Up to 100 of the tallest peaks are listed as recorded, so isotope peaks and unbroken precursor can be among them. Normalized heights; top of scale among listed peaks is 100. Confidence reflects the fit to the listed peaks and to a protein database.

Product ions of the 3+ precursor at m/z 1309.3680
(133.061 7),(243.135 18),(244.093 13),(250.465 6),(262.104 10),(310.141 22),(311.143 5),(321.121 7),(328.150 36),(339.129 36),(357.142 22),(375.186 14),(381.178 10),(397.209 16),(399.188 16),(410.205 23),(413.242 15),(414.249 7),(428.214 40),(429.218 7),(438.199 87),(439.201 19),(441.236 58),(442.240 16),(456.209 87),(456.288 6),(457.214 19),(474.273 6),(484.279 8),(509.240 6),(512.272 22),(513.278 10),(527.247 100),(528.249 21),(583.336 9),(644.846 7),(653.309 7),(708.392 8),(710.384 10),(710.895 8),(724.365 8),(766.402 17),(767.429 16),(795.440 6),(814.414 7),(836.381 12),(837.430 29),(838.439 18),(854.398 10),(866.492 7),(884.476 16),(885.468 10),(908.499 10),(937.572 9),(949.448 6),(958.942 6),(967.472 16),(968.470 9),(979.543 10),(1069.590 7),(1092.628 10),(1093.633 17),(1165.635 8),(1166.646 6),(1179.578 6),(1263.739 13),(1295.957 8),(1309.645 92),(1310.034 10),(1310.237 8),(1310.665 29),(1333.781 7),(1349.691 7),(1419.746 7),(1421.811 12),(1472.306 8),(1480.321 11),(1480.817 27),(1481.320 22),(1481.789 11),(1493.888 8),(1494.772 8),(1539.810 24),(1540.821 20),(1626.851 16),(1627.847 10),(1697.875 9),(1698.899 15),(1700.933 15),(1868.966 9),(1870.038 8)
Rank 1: (pyro)-QGSTVAPTEIPDIAPTISALLGIASPNGTTGKPIEAVLEN (prob. 90%)
Formula: C173H285N43O60
Backbone bonds with an ion: 13 of 39
Order taken from the database: Q1-T4, P7-E9, P11-I23, P26-T30, G31-K32, P33-V37
Labelled peaks: y1 (133.061); internal-EI (243.135); y2-H2O (244.093); y2 (262.104); internal-PTE-H2O (310.141); internal-PTE-H2O iso1 (311.143); internal-PTE (328.150); b4-H2O (339.129); b4 (357.142); y3 (375.186); internal-PDIA (397.209); internal-APTE (399.188); internal-IEAV (413.242); internal-IEAV iso1 (414.249); a5 (428.214); a5 iso1 (429.218); b5-H2O (438.199); b5-H2O iso1 (439.201); internal-PTEI (441.236); internal-PTEI iso1 (442.240); b5 (456.209); b5 iso1 (457.214); b6-H2O (509.240); b6 (527.247); b6 iso1 (528.249); b9-H2O (836.381); b9 (854.398); y8 (884.476); b10 (967.472); b10 iso1 (968.470); y10 (1069.590); y30++ (1480.321); y30++ iso1 (1480.817); y30++ iso2 (1481.320); y15 (1539.810); y15 iso1 (1540.821); y16 (1626.851); y16 iso1 (1627.847); y17 (1697.875)

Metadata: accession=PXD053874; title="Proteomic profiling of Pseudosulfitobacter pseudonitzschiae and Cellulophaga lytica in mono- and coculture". Organisms in this study: Cellulophaga lytica and Pseudosulfitobacter pseudonitzschiae. Conditions of this sample: material: cells from agar colonies; medium: RMAR agar (1.2% agar). The protease here was trypsin. Spectra were recorded on Orbitrap Exploris 480 using HCD fragmentation.